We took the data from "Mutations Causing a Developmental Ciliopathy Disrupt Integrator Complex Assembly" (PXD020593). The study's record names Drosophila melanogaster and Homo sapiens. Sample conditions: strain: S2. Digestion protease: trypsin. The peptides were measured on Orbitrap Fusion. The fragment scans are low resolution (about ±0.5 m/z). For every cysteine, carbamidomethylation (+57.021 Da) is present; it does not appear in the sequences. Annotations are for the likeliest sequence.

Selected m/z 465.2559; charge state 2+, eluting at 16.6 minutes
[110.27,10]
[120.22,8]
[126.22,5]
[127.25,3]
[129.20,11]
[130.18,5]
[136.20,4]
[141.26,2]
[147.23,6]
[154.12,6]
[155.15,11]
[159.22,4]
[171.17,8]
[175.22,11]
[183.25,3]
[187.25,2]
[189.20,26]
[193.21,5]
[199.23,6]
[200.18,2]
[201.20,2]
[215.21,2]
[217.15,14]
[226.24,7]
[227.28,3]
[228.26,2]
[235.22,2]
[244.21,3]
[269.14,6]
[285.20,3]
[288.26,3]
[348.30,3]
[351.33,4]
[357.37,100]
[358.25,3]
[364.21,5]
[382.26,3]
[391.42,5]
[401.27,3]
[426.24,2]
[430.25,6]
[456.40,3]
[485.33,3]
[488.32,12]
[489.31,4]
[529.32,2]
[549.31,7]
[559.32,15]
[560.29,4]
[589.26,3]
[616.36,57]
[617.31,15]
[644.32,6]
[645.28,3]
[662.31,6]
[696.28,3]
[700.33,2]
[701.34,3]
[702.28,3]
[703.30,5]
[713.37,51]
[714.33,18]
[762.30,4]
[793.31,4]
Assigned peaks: y1+ +R (175.22) | y2+ +L (288.26) | y3+ +L (401.27) | y4+ +S (488.32) | y5+ +A (559.32) | y6+ +G (616.36) | y7+ +P (713.37) | y7++ (357.37) | b2+ +SE (217.15) | b6+ (529.32) | a2+ (189.20) | y4+ iso1 (489.31) | y5+ iso1 (560.29) | y6+ iso1 (617.31) | y7+ iso1 (714.33)
Top hit: SEPGASLLR
Confidence: 99%
Not ruled out: none in contention
PTMs: none; Formula: C39H68N12O14; Monoisotopic mass: 928.4978 Da; Share of listed intensity explained: 61%; Bonds covered: 7 of 8; Protein: Protein asunder (Asun, Q9VEX5); Location: 575-583; Protein's organism: Drosophila melanogaster